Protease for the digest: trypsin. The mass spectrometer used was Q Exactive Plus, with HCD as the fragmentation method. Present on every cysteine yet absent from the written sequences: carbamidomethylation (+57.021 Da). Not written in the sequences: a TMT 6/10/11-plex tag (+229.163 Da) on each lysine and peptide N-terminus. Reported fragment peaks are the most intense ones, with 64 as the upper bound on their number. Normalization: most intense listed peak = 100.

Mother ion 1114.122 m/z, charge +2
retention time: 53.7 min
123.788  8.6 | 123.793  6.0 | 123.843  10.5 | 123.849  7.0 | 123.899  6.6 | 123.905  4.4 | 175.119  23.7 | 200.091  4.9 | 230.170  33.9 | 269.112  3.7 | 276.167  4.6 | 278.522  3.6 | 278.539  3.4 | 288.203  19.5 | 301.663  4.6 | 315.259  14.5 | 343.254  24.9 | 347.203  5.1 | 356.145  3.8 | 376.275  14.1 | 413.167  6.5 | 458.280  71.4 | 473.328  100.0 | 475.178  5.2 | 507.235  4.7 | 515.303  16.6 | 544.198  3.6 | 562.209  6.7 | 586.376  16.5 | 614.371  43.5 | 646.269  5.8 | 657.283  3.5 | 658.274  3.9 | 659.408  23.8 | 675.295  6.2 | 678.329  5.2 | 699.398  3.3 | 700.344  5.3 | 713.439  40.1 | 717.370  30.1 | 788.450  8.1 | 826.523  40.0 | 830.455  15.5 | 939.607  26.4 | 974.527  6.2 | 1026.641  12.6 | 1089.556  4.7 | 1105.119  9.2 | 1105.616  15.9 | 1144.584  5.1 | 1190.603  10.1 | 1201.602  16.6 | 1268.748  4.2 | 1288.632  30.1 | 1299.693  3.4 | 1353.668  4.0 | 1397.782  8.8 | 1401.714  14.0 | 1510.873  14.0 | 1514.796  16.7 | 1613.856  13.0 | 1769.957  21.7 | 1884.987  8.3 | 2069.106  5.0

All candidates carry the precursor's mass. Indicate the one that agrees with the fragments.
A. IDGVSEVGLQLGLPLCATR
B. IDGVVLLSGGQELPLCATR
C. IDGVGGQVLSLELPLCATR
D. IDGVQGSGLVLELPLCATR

Answer: B, IDGVVLLSGGQELPLCATR. The b and y ions that match come to 16 for A, 25 for B, 16 for C and 16 for D.

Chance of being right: 0.99
Marked peaks: {"y1": 175.119, "tag ion": 230.170, "y2": 276.167, "a1": 315.259, "b1": 343.254, "y3": 347.203, "b2": 458.280, "y4": 507.235, "b3": 515.303, "a4": 586.376, "b4": 614.371, "y6-NH3": 700.344, "b5": 713.439, "y6": 717.370, "b6": 826.523, "y7": 830.455, "b7": 939.607, "b8": 1026.641, "prec-H2O(2+)": 1105.119, "prec-NH3(2+)": 1105.616, "y10": 1144.584, "y11": 1201.602, "b11": 1268.748, "y12": 1288.632, "b12": 1397.782, "y13": 1401.714, "b13": 1510.873, "y14": 1514.796, "y15": 1613.856, "y17": 1769.957, "y18": 1884.987}